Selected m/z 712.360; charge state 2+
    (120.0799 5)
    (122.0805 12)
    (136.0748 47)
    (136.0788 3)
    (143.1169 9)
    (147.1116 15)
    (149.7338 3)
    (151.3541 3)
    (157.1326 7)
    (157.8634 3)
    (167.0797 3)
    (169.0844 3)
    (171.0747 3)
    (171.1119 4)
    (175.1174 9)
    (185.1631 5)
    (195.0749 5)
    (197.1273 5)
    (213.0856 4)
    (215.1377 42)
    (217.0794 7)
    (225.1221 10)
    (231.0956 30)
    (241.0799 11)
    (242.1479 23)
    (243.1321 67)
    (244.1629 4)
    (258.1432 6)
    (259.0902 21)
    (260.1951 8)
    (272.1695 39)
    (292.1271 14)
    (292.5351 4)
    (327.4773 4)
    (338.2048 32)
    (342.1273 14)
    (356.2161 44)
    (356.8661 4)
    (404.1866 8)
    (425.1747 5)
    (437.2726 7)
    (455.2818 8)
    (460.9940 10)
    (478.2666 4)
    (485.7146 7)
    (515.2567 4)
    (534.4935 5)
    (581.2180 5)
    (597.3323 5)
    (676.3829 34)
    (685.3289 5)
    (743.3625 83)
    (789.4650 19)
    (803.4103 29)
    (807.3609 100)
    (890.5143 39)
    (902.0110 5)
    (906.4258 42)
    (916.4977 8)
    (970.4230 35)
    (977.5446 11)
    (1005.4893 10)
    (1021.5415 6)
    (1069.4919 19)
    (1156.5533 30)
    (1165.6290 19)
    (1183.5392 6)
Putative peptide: EETSSTISSELLK (firm)
Mods: none
Elemental formula: C59H102N14O26
Matched intensity: 27%
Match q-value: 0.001
Observed mass: 1422.705 Da
Residues whose order the peaks leave open: T3-S4, S8-L11
Peak annotations: y1 147.1116, a2 231.0956, b2-18 241.0799, b2 259.0902, y2 260.1951, ELL-18 internal 338.2048, b3-18 342.1273, ELL internal 356.2161, y6 676.3829, y7 789.4650, y8 890.5143, y9 977.5446, y11 1165.6290

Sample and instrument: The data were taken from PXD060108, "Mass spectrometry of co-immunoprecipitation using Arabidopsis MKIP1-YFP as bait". Species sampled: Arabidopsis thaliana. Sample details: strain: Col-0; extract: anti-YFP co-immunoprecipitate. The enzyme used for digestion was trypsin. Mass spectrometer used: Q Exactive. Fragment peaks have been charge-reduced to 1+ wherever their charge could be determined.